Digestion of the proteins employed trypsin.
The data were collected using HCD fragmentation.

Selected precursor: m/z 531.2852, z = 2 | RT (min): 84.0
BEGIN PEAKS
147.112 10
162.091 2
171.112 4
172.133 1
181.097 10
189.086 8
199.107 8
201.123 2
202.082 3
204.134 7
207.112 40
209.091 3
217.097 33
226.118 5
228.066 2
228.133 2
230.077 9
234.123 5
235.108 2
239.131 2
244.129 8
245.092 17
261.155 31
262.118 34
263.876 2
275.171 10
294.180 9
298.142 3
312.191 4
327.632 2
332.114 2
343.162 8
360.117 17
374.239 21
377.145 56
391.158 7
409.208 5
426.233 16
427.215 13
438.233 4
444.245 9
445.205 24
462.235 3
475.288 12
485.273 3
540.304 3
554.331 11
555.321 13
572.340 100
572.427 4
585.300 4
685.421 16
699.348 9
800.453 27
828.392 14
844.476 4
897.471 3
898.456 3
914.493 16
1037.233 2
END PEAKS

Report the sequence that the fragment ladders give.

Neutral precursor mass: 1060.556 Da, from m/z 531.2852 at charge 2+.

The y ladder begins at 19.018 (water plus a proton) and is read from the C-terminus:
y1 147.112: +128.094 = K
y2 261.155: +114.043 = N
y3 374.239: +113.084 = L/I
y4 475.288: +101.049 = T
y5 572.340: +97.052 = P
y6 685.421: +113.081 = L/I
y7 800.453: +115.032 = D
y8 914.493: +114.040 = N
Last y ion to whole peptide (MH+): 147.07 = F

Series: b; read from: N-terminus; start: a proton (1.007):
b2 262.118: +261.111 = perhaps F + N (order unknown)
b3 377.145: +115.027 = D

The matching sequence is FNDLPTLNK, which has a calculated mass of 1060.555 Da. Caveat: nothing in these steps tells L from I.

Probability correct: 0.99
Peaks accounted for: [(147.112, "y1"), (261.155, "y2"), (374.239, "y3"), (475.288, "y4"), (572.340, "y5"), (685.421, "y6"), (800.453, "y7"), (914.493, "y8"), (262.118, "b2"), (377.145, "b3"), (244.129, "y2-NH3"), (554.331, "y5-H2O"), (897.471, "y8-NH3"), (245.092, "b2-NH3"), (360.117, "b3-NH3"), (234.123, "a2"), (171.112, "internal PT-CO"), (181.097, "internal PT-H2O"), (199.107, "internal PT"), (202.082, "internal ND-CO"), (228.133, "internal LN"), (230.077, "internal ND"), (294.180, "internal LPT-H2O"), (312.191, "internal LPT"), (343.162, "internal NDL"), (426.233, "internal PTLN"), (427.215, "internal DLPT")]